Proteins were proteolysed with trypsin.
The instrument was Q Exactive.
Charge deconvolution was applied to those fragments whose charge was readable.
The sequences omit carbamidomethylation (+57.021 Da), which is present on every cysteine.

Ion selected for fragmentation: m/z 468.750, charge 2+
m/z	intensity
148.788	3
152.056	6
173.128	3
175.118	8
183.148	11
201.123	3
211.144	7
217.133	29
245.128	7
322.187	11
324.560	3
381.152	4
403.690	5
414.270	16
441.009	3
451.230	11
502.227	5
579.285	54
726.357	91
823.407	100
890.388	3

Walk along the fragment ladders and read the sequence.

Taking the precursor at m/z 468.750 with its charge of 2+, we get a neutral mass of 935.485 Da.

y ladder (C-terminus first), start = water + proton (19.018):
y1 175.118: +156.100 = R
y2 322.187: +147.069 = F
y3 451.230: +129.043 = E
y4 579.285: +128.055 = Q
y5 726.357: +147.072 = F
y6 823.407: +97.050 = P
Subtract the last y ion from the whole peptide (MH+): 113.09 = L/I

With a calculated mass of 935.487 Da, LPFQEFR is the matched peptide. The masses do not tell L from I, so that choice is not read from the ladders.

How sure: very high, 99%
What each peak is:
175.118,y1
183.148,a2
211.144,b2
217.133,int PF-CO
245.128,int PF
322.187,y2
403.690,y6-NH3++
451.230,y3
502.227,int PFQE
579.285,y4
726.357,y5
823.407,y6